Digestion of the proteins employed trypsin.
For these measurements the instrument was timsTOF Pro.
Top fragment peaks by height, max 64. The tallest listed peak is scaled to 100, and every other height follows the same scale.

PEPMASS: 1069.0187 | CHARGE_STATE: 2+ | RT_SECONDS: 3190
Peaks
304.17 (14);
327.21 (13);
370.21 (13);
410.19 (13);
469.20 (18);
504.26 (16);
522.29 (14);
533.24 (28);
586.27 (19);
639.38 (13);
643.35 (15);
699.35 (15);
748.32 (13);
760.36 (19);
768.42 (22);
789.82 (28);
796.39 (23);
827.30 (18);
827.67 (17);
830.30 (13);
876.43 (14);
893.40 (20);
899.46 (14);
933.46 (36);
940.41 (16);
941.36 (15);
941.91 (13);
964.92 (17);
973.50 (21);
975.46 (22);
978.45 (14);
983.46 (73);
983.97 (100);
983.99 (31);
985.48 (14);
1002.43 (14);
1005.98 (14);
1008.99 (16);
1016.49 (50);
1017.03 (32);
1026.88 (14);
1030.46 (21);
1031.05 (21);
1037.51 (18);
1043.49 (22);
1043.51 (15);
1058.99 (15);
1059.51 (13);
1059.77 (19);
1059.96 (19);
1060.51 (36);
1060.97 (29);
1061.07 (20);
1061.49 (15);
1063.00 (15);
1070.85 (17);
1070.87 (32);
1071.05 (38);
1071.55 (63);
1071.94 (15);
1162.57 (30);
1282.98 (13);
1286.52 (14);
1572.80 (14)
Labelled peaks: nothing assigned
ID: not identified
Measured neutral mass: 2136.023 Da